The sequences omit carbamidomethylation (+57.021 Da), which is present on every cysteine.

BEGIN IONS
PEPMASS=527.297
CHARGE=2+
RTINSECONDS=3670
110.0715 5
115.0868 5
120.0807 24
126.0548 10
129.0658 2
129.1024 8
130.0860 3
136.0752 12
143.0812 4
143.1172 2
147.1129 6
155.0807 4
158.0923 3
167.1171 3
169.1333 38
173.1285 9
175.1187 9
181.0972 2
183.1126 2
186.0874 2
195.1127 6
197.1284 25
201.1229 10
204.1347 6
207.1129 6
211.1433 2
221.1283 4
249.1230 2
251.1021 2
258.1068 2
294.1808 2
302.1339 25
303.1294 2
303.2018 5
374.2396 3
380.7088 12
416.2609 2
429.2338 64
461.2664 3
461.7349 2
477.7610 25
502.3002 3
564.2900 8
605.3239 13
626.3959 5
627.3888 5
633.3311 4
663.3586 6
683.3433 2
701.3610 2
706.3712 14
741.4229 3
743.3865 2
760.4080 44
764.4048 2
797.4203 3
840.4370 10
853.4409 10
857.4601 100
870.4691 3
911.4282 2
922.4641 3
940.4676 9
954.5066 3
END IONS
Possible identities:
- VPPPVNQFR: near certain
Formula: C49H76N14O12; Monoisotopic mass: 1052.5767 Da; Matched intensity: 62%; Cleavages seen: 6 of 8; Source protein: 60S ribosomal protein L7a (DPMN_156138, A0A9D4J7A4); Protein positions: 76-84
Ions assigned: 857.4601 y7, 429.2338 y7^2+, 760.4080 y6, 169.1333 a2, 477.7610 y8^2+, 197.1284 b2, 120.0807 F immonium, 380.7088 y6^2+, 840.4370 y7-17, 175.1187 y1, 564.2900 y4, 663.3586 y5, 195.1127 internal-PP, 633.3311 internal-PPPVNQ, 954.5066 y8, 158.0923 y1-17, 167.1171 internal-PP-28, 743.3865 y6-17, 294.1808 b3
Probably co-isolated: AADYMQNLK, 2+, precursor 527.26. Ions: 143.0812 b2, 147.1129 y1, 258.1068 b3, 374.2396 y3, 502.3002 y4, 911.4282 y7

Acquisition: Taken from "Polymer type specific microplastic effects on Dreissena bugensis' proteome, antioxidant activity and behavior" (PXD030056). Species sampled: Dreissena rostriformis bugensis. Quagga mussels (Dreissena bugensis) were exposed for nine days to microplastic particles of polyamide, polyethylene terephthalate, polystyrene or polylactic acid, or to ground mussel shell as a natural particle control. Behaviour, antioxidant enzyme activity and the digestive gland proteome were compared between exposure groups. Recorded for this sample: material: digestive gland. For digestion, trypsin was used. Mass spectrometer used: Q Exactive HF-X.